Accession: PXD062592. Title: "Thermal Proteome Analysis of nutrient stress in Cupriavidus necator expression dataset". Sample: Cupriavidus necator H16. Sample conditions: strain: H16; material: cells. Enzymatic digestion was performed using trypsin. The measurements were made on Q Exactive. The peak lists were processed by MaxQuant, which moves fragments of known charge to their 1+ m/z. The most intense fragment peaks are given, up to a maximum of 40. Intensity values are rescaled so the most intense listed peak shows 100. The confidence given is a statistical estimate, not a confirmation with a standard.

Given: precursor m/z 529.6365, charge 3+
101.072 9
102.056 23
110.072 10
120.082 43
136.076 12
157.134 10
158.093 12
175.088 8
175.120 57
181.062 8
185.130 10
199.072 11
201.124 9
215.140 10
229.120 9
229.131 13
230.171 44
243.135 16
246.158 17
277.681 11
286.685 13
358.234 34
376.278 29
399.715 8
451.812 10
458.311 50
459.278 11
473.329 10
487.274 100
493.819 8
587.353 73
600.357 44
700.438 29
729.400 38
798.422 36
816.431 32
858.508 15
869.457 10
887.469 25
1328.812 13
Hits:
* [+229.1629]-QEIESAIEVLAR | firm, 99%
PTMs: a TMT 6/10/11-plex tag on the N-terminus
Chemical formula: C66[13C]4H120N17[15N]O23
Theoretical neutral mass: 1585.8878 Da
Precursor mass error: -0.1 ppm
Share of listed intensity explained: 79%
Cleavages seen: 10 of 11
Protein: ATP-dependent Clp protease ATP-binding subunit (clpC2, Q0K1F3)
Species: Cupriavidus necator
Precursor neutral mass: 1585.888 Da
Stretches of unproven order: V9-L10
Fragment annotation: [(487.274, "b2"), (587.353, "y5"), (175.120, "y1"), (458.311, "y4"), (600.357, "b3"), (230.171, "intact tag"), (729.400, "b4"), (798.422, "b5-H2O"), (358.234, "b1"), (816.431, "b5"), (700.438, "y6"), (887.469, "b6"), (102.056, "E immonium"), (246.158, "y2"), (243.135, "internal EI"), (858.508, "y8"), (229.131, "y2-NH3"), (158.093, "y1-NH3"), (459.278, "a2"), (869.457, "b6-H2O"), (215.140, "internal EI-CO"), (157.134, "internal AI-CO"), (185.130, "internal AI"), (201.124, "internal EV-CO"), (229.120, "internal EV"), (101.072, "Q immonium")]